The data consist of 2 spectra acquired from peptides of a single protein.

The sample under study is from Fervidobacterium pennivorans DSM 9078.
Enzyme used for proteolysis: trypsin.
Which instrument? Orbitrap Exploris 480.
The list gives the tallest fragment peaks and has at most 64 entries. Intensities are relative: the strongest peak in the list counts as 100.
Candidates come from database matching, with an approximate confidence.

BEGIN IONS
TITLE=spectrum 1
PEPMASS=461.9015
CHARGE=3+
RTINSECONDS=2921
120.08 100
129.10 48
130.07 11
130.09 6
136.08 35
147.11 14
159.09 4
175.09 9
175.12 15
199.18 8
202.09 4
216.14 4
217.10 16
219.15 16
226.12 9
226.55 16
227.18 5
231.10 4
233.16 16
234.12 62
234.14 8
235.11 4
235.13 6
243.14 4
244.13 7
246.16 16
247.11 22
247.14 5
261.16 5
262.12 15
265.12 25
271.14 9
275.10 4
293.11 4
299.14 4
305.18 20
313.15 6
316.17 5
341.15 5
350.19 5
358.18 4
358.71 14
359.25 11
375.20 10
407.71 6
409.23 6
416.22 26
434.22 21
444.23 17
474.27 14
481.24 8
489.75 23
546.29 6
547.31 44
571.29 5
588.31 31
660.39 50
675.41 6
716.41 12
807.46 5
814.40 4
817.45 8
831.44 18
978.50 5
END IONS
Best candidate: EYLFDKNDIAR - 0.99
Assigned peaks:
175.12 y1
246.16 y2
474.27 y4
588.31 y5
716.41 y6
358.71 y6²⁺
831.44 y7
416.22 y7²⁺
978.50 y8
489.75 y8²⁺
546.29 y9²⁺
293.11 b2
571.29 y5-NH3
350.19 y6-NH3²⁺
814.40 y7-NH3
407.71 y7-NH3²⁺
481.24 y8-NH3²⁺
275.10 b2-H2O
265.12 a2
216.14 int. DK-CO
233.16 int. LF-CO
244.13 int. DK
261.16 int. LF
120.08 F immonium
136.08 Y immonium
Further peaks fit a co-eluting peptide: NFLIEASK (2+), giving y1 147.11, y2 234.14, b2 262.12, y3 305.18, b3 375.20, y4 434.22, y5 547.31, y6 660.39, y7 807.46

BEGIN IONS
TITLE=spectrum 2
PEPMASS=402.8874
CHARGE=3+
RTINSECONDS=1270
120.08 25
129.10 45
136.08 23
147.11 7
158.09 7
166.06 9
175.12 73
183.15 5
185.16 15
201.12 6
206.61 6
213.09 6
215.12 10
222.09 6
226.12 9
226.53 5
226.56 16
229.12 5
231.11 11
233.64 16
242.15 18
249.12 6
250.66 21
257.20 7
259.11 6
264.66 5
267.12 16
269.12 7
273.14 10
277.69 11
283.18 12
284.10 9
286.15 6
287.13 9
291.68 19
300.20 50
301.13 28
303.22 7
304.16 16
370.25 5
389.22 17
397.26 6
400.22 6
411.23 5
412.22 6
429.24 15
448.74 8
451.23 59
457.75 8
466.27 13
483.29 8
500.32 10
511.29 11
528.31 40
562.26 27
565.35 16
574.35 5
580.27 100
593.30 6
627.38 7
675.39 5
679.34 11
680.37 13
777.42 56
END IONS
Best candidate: KKGDVVEFER - 0.99
Assigned peaks:
175.12 y1
304.16 y2
451.23 y3
226.12 y3²⁺
580.27 y4
679.34 y5
257.20 b2
129.10 b2²⁺
429.24 b4
215.12 b4²⁺
528.31 b5
264.66 b5²⁺
627.38 b6
158.09 y1-NH3
286.15 y2-H2O
287.13 y2-NH3
562.26 y4-H2O
411.23 b4-H2O
412.22 b4-NH3
206.61 b4-NH3²⁺
511.29 b5-NH3
500.32 a5
201.12 int. VE-CO
229.12 int. VE
400.22 int. KGDV
120.08 F immonium

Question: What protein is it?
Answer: Trigger factor (Ferpe_1386, H9UD67).

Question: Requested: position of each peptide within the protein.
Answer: EYLFDKNDIAR (33-43), KKGDVVEFER (220-229).

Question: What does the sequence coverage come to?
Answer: 21 of its 443 residues (5%).